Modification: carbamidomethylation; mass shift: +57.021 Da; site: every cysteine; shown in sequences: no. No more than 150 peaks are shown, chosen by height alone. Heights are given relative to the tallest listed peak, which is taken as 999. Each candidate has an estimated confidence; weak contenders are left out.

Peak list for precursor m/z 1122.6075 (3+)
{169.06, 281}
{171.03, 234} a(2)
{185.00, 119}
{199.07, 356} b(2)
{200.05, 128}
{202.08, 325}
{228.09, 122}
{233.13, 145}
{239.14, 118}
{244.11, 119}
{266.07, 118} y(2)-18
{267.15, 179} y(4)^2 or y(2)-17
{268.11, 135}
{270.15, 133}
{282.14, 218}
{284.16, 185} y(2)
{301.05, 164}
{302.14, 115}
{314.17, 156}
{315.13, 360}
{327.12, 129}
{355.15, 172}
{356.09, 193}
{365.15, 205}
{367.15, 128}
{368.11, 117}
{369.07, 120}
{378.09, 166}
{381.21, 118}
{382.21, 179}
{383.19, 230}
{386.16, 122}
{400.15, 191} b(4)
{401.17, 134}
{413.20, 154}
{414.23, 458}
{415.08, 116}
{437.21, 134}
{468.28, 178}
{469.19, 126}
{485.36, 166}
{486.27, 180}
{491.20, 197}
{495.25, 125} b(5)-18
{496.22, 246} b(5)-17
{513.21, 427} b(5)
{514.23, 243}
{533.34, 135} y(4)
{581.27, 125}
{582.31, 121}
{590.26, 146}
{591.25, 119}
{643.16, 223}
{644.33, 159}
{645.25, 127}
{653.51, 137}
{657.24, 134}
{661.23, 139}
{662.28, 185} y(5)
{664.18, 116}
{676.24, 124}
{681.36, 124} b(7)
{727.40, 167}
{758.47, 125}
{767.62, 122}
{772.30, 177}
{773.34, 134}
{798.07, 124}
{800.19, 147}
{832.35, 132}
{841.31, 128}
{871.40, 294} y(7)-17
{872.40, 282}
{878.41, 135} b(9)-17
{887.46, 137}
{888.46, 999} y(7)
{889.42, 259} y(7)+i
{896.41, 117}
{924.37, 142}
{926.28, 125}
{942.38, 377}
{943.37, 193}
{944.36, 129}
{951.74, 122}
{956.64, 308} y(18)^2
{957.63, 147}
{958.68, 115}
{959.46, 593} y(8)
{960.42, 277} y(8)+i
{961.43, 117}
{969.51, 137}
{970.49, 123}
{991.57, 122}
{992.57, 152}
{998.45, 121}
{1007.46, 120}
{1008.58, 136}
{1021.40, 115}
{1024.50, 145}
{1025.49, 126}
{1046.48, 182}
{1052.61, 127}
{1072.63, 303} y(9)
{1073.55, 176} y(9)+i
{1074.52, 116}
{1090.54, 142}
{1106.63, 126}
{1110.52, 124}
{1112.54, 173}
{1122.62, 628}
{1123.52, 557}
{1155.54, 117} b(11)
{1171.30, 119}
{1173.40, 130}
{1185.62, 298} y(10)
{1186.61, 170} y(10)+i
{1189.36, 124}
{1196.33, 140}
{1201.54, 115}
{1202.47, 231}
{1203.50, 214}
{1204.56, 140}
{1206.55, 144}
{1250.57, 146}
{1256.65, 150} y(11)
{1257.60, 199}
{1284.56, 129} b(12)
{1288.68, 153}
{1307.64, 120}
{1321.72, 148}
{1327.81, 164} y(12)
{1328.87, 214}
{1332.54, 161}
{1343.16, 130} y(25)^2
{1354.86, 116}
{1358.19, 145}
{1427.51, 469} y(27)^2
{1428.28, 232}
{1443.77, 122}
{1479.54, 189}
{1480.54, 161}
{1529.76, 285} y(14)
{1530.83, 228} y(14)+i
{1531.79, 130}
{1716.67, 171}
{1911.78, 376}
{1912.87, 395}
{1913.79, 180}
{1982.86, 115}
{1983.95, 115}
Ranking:
1. VVSNLPAITMEEVAPVSVSDAALLAPEEIK[+8.0142]EK[+8.0142] (confidence 99%)
PTMs: a heavy SILAC label on K30 and a heavy SILAC label on K32 | Elemental formula: C136[13C]12H249N31[15N]4O50S | Calculated monoisotopic mass: 3364.8022 Da | Matched intensity: 29% | Bonds covered: 17 of 31 | Taxon: Homo sapiens | Neutral mass: 3364.801 Da

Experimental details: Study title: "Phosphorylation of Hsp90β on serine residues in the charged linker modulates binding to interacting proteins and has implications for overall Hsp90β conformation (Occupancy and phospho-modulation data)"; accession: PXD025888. Organism(s): Homo sapiens. Spectrometer: Orbitrap Fusion. Fragments were measured at unit resolution, so match them within 0.5 m/z.